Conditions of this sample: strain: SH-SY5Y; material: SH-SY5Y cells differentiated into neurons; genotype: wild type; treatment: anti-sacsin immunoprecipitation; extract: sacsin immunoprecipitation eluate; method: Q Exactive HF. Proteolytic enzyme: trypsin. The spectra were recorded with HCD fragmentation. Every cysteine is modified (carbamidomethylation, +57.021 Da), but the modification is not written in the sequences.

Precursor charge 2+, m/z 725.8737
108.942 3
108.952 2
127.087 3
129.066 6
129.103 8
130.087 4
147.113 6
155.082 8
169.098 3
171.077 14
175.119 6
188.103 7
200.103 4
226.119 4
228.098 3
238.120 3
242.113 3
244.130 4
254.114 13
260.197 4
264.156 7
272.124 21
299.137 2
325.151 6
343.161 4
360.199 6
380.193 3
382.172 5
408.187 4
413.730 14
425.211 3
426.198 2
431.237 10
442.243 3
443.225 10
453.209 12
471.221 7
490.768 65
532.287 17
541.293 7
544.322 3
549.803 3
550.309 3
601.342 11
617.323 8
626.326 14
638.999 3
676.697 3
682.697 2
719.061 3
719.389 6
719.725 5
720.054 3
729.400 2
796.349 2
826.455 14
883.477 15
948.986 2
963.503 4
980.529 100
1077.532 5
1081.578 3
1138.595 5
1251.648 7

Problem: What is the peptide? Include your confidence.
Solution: AGSPGTPGPQGIAGQR
Confidence in the match: 0.99

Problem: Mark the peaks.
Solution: 127.087 = internal PG-28, 129.066 = b(2), 155.082 = internal PG, 175.119 = y(1), 188.103 = a(3), 226.119 = internal PQ, 242.113 = internal GSP, 299.137 = internal GSPG, 343.161 = internal SPGT, 360.199 = y(3), 380.193 = internal PGPQ, 413.730 = y(8)(2+), 431.237 = y(4), 442.243 = y(9)(2+), 443.225 = a(6), 453.209 = b(6)-18, 471.221 = b(6), 490.768 = y(10)(2+), 532.287 = y(11)-18(2+), 541.293 = y(11)(2+), 544.322 = y(5), 601.342 = y(6), 729.400 = y(7), 826.455 = y(8), 883.477 = y(9), 963.503 = y(10)-17, 980.529 = y(10), 1081.578 = y(11), 1138.595 = y(12)

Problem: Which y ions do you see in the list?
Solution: y1, y3, y4, y5, y6, y7, y8, y9, y10, y11 and y12.

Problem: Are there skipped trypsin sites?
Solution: Count: 0.

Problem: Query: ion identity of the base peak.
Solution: m/z 980.529 is identified as y(10), representing the last 10 residues (PGPQGIAGQR), charge 1+.

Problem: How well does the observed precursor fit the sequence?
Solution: Theory gives m/z 725.8735; the error is then +0.3 ppm.